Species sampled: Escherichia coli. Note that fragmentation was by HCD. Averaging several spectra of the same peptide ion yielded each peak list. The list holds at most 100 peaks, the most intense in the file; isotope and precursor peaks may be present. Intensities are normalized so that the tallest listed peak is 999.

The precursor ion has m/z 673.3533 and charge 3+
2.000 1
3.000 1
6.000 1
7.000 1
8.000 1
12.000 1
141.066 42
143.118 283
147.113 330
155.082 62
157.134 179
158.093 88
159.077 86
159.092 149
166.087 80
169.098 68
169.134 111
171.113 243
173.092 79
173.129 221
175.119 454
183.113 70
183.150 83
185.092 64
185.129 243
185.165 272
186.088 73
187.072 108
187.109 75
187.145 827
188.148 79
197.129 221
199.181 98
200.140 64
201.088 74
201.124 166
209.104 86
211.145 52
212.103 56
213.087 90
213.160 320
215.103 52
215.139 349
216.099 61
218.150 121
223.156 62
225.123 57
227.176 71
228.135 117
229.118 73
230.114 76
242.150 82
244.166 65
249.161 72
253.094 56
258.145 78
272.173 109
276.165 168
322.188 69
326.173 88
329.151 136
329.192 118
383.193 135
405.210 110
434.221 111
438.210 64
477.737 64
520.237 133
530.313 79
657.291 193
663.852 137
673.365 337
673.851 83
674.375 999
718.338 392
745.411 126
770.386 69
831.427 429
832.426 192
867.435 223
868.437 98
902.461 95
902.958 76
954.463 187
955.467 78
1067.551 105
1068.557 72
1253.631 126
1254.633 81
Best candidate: TLTQAHLWLSPLHDETR, firm
Modified residues: none; Explained intensity: 38%; Source protein: Cell division protein ZapE (zapE, P64612); Residues: 217-233
Ions assigned:
y1-NH3: 158.09
imm(W): 159.09
y1: 175.12
a2: 187.15
a2 13C: 188.15
b2-H2O: 197.13
b2: 215.14
y2: 276.17
internal-AHL: 322.19
y5++: 329.15
y3: 405.21
y7++: 434.22
internal-TQAH: 438.21
y8++: 477.74
y4: 520.24
y5: 657.29
precursor+++: 673.37
y6: 770.39
y7: 867.44
y7 13C: 868.44
y15++: 902.46
y15++ 13C: 902.96
y8: 954.46
y8 13C: 955.47
y9: 1067.55
y9 13C: 1068.56
y10: 1253.63
y10 13C: 1254.63